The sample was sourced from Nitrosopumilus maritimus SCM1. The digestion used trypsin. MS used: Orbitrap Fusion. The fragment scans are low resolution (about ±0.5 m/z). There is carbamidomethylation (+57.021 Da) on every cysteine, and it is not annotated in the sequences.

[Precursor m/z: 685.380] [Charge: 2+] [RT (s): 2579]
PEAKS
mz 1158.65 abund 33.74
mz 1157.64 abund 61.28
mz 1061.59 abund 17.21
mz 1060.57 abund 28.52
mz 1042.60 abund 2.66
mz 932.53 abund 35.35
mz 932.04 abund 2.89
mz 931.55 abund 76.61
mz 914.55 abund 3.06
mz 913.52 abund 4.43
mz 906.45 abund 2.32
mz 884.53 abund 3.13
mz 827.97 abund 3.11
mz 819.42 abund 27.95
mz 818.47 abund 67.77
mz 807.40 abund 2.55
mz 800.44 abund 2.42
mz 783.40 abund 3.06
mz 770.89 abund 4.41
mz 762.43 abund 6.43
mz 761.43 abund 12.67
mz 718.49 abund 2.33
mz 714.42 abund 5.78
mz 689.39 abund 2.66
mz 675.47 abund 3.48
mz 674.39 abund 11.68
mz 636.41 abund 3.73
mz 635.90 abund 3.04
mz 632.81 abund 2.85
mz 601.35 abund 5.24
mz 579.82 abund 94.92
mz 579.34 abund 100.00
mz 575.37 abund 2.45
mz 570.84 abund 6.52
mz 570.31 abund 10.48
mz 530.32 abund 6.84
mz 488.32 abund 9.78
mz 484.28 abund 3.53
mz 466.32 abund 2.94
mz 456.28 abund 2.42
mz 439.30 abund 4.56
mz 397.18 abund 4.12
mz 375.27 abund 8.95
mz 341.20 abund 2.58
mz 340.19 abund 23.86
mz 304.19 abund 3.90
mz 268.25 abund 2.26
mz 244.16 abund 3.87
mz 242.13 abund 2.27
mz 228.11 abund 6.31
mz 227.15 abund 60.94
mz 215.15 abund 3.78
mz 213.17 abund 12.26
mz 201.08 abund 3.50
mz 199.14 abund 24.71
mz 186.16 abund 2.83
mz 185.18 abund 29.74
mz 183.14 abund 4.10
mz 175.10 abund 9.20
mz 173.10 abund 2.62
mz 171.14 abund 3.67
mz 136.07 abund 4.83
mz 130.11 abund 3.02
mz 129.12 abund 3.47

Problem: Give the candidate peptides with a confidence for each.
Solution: VLPELGSWLAER, 0.99

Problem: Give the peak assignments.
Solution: y1 175.10, y2 304.19, y3 375.27, y4 488.32, y5 674.39, y6 761.43, y7 818.47, y8 931.55, y8++ 466.32, y9 1060.57, y10 1157.64, y10++ 579.34, y11++ 635.90, b2 213.17, b4 439.30, y7-H2O 800.44, y8-H2O 913.52, y9-H2O 1042.60, y10-H2O++ 570.31, a2 185.18, y5 iso1 675.47, y6 iso1 762.43, y7 iso1 819.42, y9 iso1 1061.59, y10 iso1 1158.65